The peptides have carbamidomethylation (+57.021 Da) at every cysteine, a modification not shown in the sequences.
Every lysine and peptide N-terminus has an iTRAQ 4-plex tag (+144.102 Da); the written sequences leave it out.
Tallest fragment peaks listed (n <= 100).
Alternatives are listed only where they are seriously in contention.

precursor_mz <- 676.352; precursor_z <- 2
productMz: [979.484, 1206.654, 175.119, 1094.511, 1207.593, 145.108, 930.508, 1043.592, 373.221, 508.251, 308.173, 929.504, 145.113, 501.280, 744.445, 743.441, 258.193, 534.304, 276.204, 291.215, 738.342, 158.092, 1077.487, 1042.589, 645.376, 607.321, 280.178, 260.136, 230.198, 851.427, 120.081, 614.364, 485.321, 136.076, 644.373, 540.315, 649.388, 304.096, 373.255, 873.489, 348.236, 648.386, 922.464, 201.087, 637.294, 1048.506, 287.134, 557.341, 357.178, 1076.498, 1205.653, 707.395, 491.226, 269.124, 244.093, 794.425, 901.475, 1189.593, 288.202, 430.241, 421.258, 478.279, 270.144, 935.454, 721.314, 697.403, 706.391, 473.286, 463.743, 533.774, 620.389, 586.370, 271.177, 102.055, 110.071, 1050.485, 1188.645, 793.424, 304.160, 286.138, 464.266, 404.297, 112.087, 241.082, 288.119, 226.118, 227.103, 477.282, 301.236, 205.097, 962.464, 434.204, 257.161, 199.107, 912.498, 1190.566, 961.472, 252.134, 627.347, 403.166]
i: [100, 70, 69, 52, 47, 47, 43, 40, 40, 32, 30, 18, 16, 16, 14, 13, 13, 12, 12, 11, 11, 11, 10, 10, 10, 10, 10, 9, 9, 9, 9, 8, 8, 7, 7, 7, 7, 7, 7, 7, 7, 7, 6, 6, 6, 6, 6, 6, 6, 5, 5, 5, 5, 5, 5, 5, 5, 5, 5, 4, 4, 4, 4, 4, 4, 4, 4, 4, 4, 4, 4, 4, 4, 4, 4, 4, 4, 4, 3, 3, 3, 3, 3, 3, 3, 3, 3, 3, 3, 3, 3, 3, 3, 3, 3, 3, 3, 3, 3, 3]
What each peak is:
  175.119 y1 +R
  304.160 y2 +E
  508.251 y4 +GF
  637.294 y5 +E
  738.342 y6 +T
  851.427 y7 +I
  922.464 y8 +A
  979.484 y9 +G
  1094.511 y10 +N[Deamidated]
  258.193 b1 +L
  373.221 b2 +N[Deamidated]
  430.241 b3 +G
  501.280 b4 +A
  614.364 b5 +I
  901.475 b8 +TEG
  158.092 y1-NH3
  287.134 y2-NH3
  434.204 y3-NH3
  491.226 y4-NH3
  721.314 y6-NH3
  961.472 y9-H2O
  962.464 y9-NH3
  1076.498 y10-H2O
  1077.487 y10-NH3
  697.403 b6-H2O
  230.198 a1
  473.286 a4
  586.370 a5
  244.093 N[Deamidated]GA internal
  288.119 TEG internal
  357.178 N[Deamidated]GAI internal
  102.055 immonium E
  112.087 immonium R-NH3
  120.081 immonium F
  145.108 intact tag
Candidate: LN[Deamidated]GAITEGFER (prob. 0.99)
Modifications: deamidation on N2
Theoretical neutral mass: 1350.6901 Da
Bonds covered: 10 of 10
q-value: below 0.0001
Measured neutral mass: 1350.689 Da
Residues the ladder does not order: none

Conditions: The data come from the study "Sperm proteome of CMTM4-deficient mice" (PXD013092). This one is from Mus musculus. Conditions of this sample: material: sperm; itraq mix: Cmtm4 knockout and wild type. Proteolysis was carried out with trypsin. The instrument used was Q Exactive.